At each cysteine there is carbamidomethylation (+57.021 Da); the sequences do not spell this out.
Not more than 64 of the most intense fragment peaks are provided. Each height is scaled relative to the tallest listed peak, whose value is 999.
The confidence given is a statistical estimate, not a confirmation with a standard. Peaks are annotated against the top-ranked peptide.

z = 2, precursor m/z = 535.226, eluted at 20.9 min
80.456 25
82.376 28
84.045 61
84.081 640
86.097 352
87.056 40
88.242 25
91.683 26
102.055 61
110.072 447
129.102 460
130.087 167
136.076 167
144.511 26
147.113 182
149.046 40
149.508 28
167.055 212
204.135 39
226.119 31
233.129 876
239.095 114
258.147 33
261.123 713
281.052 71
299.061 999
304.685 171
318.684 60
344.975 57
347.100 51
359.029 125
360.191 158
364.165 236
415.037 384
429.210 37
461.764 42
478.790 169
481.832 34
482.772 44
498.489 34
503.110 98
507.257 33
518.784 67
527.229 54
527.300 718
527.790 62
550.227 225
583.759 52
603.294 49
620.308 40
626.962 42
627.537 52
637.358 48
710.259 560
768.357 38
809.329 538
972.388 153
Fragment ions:
147.113  y1+
204.135  y2+
364.165  y3+
550.227  y5+
710.259  y6+
809.329  y7+
972.388  y8+
261.123  b2+
360.191  b3+
129.102  y1-H2O+
130.087  y1-NH3+
233.129  a2+
347.100  internal CAD
84.081  immonium K-NH3
136.076  immonium Y
Match: PYVCADCGK
Confidence in the match: low, 55%
Not ruled out: PYVCGECGK [low, 45%]

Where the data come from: The analysed material came from Homo sapiens. Experimental condition: strain: U2OS; extract: His10-SUMO-2 conjugate purification (denaturing). The digestion used trypsin. Tandem mass spectra were obtained by HCD.